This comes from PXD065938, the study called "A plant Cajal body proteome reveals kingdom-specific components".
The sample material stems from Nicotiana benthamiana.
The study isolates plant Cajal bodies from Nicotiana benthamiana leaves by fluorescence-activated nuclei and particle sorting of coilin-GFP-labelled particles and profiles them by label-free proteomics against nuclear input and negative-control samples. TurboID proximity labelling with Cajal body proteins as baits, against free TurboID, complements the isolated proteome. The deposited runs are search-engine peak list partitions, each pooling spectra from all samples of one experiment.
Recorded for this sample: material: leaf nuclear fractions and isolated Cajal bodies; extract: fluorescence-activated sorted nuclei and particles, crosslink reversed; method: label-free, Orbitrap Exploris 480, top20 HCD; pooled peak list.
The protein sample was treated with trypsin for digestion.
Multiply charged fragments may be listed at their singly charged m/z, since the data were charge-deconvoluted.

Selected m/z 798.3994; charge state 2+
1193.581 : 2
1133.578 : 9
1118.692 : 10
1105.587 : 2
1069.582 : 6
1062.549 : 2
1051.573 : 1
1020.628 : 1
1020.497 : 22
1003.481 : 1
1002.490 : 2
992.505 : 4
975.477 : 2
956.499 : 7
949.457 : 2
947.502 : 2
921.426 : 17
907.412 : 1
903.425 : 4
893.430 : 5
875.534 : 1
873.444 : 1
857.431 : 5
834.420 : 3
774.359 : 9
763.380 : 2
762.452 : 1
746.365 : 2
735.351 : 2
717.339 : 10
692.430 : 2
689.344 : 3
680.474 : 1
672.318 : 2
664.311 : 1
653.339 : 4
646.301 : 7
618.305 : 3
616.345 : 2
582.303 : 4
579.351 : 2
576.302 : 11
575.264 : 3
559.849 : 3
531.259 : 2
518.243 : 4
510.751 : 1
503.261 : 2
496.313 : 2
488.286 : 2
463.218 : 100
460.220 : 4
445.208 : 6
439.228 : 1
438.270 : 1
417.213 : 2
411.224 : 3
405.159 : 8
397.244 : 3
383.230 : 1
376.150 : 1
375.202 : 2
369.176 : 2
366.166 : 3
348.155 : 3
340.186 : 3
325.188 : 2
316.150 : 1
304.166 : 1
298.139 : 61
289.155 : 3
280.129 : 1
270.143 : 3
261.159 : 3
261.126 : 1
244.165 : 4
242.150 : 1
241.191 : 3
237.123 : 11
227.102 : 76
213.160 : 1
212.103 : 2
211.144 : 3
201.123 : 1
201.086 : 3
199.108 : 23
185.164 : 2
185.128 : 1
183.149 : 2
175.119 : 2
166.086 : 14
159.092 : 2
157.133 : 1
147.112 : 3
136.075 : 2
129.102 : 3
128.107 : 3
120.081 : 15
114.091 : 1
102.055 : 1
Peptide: WAM(+15.99)LGAAGFVIPEAF
Match probability: 80%
Runners-up: W(+15.99)AMLGAAGFVIPEAF 20%
Same sequence; the site is what is uncertain.
Peak annotations under the best match: 102.06 imm(E); 120.08 imm(F); 159.09 imm(W); 166.09 y1; 183.15 internal-IP-CO; 185.16 internal-VI-CO; 199.11 internal-PE-CO; 201.09 internal-EA; 211.14 internal-IP; 213.16 internal-VI; 227.10 internal-PE; 237.12 y2; 242.15 internal-LGA; 261.13 internal-M(+15.99)L; 280.13 internal-PEA-H2O; 298.14 internal-PEA; 304.17 internal-GFV; 340.19 internal-IPE; 348.16 y3-H2O; 366.17 y3; 375.20 internal-AGFV; 405.16 b3; 411.22 internal-IPEA; 445.21 y4-H2O; 463.22 y4; 518.24 b4; 575.26 b5; 576.30 y5; 582.30 b6-CH4SO; 618.31 a6; 646.30 b6; 653.34 b7-CH4SO; 689.34 a7; 717.34 b7; 746.37 a8; 774.36 b8; 857.43 b9-CH4SO; 893.43 a9; 903.43 b9-H2O; 921.43 b9; 956.50 b10-CH4SO; 992.51 a10; 1002.49 b10-H2O; 1020.50 b10; 1069.58 b11-CH4SO; 1105.59 a11; 1133.58 b11